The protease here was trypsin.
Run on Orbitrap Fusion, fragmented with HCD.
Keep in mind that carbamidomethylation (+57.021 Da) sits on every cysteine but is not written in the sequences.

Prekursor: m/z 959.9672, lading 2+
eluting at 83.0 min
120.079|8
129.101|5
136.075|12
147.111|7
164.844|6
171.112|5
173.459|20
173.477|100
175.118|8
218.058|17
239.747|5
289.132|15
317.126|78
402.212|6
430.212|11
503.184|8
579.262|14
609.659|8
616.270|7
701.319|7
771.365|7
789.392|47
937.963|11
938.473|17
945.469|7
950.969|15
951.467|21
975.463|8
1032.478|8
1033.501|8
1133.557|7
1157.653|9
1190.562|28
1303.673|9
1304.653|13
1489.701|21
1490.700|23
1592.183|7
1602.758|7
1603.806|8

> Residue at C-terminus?
It is lysine (K).

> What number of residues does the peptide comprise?
The peptide is 18 residues long.

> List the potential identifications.
CGVIGEIGTGWPITDSEK
Estimated probability: 0.99

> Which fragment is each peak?
| m/z | ion |
|---|---|
| 129.101 | y1-H2O |
| 147.111 | y1 |
| 171.112 | internal-IG |
| 218.058 | b2 |
| 289.132 | a3 |
| 317.126 | b3 |
| 402.212 | a4 |
| 430.212 | b4 |
| 579.262 | y5 |
| 616.270 | b6 |
| 789.392 | y7 |
| 950.969 | parent-H2O^2 |
| 951.467 | parent-NH3^2 |
| 975.463 | y8 |
| 1032.478 | y9 |
| 1133.557 | y10 |
| 1190.562 | y11 |
| 1303.673 | y12 |
| 1489.701 | y14 |
| 1490.700 | y14+i |
| 1602.758 | y15 |

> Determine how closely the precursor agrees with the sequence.
Expected m/z 959.9644; deviation +2.9 ppm.

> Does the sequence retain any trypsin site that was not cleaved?
No missed cleavages.

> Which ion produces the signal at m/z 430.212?
The identity of the m/z 430.212 peak is b4: the first 4 residues (CGVI), charge 1+.